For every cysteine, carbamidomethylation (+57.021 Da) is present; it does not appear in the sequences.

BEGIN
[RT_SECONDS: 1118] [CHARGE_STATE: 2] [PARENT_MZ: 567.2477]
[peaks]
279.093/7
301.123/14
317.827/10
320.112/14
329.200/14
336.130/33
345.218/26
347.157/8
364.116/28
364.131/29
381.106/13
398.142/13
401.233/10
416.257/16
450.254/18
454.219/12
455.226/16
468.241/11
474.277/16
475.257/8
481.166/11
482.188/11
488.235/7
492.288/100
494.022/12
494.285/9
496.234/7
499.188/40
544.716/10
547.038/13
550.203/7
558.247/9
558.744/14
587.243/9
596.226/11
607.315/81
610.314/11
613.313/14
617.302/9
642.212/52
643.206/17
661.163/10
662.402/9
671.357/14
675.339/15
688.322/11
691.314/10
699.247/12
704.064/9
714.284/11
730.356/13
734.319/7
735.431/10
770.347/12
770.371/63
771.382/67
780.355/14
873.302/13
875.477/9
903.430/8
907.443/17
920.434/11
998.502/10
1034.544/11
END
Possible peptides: {"[Gln->pyro-Glu]-QDHYDFGLR": 0.99}
Modified residues: cyclisation to pyroglutamate on the N-terminus | Formula: C51H68N14O16 | Calculated monoisotopic mass: 1132.4938 Da | Bonds covered: 5 of 8 | Observed mass: 1132.481 Da | Residues the ladder does not order: Q1-D2, G7-R9
Peaks accounted for:
- y4, 492.288
- y5, 607.315
- y6, 770.371
- b5, 642.212
- a3, 336.130
- b3, 364.131
- y3, 345.218
- y7, 907.443
- y4-H2O, 474.277
- precursor-NH3 2+, 558.744
- y7 2+, 454.219
- precursor-H2O 2+, 558.247
- y4-NH3, 475.257

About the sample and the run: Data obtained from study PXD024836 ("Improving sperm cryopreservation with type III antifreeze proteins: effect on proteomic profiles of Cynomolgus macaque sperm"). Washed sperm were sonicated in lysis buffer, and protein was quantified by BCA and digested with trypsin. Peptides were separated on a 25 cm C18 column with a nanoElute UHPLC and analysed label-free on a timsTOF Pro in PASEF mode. The sample: organism: Macaca fascicularis; material: sperm. The protease here was trypsin. The data come from timsTOF Pro.